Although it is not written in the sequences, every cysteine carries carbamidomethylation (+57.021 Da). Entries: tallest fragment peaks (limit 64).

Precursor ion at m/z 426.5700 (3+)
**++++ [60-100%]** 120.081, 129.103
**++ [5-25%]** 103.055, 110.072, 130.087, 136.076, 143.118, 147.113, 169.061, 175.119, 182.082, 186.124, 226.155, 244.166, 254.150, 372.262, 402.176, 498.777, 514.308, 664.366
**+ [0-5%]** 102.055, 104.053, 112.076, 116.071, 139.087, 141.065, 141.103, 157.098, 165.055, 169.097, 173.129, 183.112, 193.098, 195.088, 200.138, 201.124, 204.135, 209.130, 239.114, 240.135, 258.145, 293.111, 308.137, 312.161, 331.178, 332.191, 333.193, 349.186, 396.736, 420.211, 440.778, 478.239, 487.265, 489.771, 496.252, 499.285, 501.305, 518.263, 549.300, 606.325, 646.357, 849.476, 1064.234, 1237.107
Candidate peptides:
#1 (pyro)-QGIFGKYEKPK (very strong, 99%)
Modifications: cyclisation to pyroglutamate on the N-terminus; Calculated mass: 1276.6816 Da; Error: +5.2 ppm; Explained intensity: 77%; Source protein: Echinoderm microtubule-associated protein-like 4 (EML4, Q9HC35); Organism: Homo sapiens; Neutral mass: 1276.688 Da
Labelled peaks: 102.055 [Imm-E], 120.081 [Imm-F], 129.103 [y1-H2O], 130.087 [y1-NH3], 136.076 [Imm-Y], 141.065 [a2], 147.113 [y1], 169.061 [b2], 186.124 [int GK], 226.155 [y2-H2O], 240.135 [int EK-H2O], 244.166 [y2], 254.150 [a3], 258.145 [int EK], 293.111 [int YE], 333.193 [int FGK], 349.186 [int GKY], 372.262 [y3], 396.736 [y6++], 489.771 [y8-H2O++], 496.252 [int FGKY], 498.777 [y8++], 501.305 [y4], 518.263 [int YEKP], 549.300 [int KYEK], 646.357 [y5-H2O], 664.366 [y5], 849.476 [y7]

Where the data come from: The sample is from Homo sapiens. The study maps proteome changes in primary human peripheral blood mononuclear cells upon inflammatory stimulation and subsequent dexamethasone treatment. This dataset holds the cytoplasmic protein fraction of untreated control cells from three donors, each analysed as four subsamples with two runs each. Experimental condition: material: peripheral blood mononuclear cells; treatment: untreated control; extract: cytoplasmic proteins; method: LC-MS/MS, Q Exactive. Peptides were generated by digestion with trypsin. Fragmentation technique: HCD.